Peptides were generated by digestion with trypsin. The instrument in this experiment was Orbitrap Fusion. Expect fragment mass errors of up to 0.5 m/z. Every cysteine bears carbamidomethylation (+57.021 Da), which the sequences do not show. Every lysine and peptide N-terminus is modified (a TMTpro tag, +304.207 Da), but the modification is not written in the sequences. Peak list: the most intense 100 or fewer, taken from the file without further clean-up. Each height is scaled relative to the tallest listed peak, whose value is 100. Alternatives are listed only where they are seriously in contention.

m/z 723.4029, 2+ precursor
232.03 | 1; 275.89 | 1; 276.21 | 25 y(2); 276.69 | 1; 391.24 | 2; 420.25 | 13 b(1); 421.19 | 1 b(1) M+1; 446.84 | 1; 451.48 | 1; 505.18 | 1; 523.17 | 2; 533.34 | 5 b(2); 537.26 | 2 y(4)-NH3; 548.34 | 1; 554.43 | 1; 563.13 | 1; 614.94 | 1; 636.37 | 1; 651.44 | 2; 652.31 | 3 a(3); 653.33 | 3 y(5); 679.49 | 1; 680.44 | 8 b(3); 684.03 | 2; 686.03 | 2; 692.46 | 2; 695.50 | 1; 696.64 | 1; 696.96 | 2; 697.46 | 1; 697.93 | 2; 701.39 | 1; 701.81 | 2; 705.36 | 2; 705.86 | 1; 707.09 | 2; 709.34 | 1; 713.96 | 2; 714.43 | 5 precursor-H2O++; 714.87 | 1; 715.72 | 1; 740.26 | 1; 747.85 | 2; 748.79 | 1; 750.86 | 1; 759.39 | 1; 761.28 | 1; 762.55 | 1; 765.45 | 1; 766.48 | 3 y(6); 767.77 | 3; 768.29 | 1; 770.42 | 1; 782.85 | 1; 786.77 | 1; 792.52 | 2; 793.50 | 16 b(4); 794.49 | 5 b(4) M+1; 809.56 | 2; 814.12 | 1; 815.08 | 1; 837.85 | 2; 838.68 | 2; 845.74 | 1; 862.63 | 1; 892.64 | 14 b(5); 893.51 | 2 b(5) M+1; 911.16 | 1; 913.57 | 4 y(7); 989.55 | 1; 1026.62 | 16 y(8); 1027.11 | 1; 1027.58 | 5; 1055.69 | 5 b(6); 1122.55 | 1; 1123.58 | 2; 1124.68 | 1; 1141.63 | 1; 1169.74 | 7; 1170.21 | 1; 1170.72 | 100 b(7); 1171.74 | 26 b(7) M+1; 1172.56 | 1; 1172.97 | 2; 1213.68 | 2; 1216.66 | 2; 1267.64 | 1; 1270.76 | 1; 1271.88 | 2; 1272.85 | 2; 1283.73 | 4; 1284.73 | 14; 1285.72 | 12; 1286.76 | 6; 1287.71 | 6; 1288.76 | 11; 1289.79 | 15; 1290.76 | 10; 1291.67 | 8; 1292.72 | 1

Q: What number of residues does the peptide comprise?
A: It has 9 residues.

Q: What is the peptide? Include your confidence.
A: DIFIVYDTR (prob. 0.99)

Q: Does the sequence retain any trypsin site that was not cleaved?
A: No.

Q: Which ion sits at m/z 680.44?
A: What appears at m/z 680.44 is b(3), namely the first 3 residues (DIF), charge 1+.

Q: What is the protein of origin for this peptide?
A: Protein-glutamine gamma-glutamyltransferase 4 (TGM4, A0A5F8AHV0), residues 375 to 383; the same sequence is also encoded elsewhere (other genes: 1).